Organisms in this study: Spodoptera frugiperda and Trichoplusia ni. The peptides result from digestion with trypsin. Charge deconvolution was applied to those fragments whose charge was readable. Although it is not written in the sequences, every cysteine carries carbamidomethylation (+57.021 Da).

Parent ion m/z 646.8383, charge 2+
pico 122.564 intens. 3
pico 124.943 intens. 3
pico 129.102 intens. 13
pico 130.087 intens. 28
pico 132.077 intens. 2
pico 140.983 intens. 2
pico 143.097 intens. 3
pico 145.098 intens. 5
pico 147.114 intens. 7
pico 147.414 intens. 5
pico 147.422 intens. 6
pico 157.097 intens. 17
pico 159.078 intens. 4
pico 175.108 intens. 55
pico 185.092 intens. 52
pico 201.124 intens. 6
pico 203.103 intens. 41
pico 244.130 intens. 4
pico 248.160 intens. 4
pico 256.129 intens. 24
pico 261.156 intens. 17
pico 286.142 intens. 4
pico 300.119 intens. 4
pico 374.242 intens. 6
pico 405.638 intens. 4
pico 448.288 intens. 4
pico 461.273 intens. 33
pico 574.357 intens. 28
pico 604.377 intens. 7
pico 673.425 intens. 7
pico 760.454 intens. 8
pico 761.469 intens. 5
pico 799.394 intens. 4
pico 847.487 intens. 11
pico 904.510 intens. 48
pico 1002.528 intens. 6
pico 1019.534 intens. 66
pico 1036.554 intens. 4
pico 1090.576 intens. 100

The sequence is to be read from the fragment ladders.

The precursor ion (m/z 646.8383, charge 2+) has a neutral mass of 1291.662 Da.

y series read C-terminus first; origin at water plus a proton (19.018):
y1 147.114: +128.096 = K
y2 261.156: +114.042 = N
y3 374.242: +113.086 = L/I
y4 461.273: +87.031 = S
y5 574.357: +113.084 = L/I
y6 673.425: +99.068 = V
y7 760.454: +87.029 = S
y8 847.487: +87.033 = S
y9 904.510: +57.023 = G
y10 1019.534: +115.024 = D
y11 1090.576: +71.042 = A
Step from the final y ion to the whole peptide (MH+): 202.09 = possibly A + M, or T + T (order not shown)

Partial sequence: [202.09 Da]ADGSSVLSLNK. Leu and Ile weigh the same, so both are written L.

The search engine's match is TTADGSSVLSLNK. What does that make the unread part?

TT accounts for the 202.09 gap (calc. 202.095).
Whole peptide: calculated 1291.662 Da, measured 1291.662.

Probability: 0.99
Peak annotations: [(147.114, "y1+"), (261.156, "y2+"), (374.242, "y3+"), (461.273, "y4+"), (574.357, "y5+"), (673.425, "y6+"), (760.454, "y7+"), (847.487, "y8+"), (904.510, "y9+"), (1019.534, "y10+"), (1090.576, "y11+"), (203.103, "b2+"), (129.102, "y1-H2O+"), (130.087, "y1-NH3+"), (244.130, "y2-NH3+"), (185.092, "b2-H2O+"), (256.129, "b3-H2O+"), (175.108, "a2+"), (201.124, "internal LS")]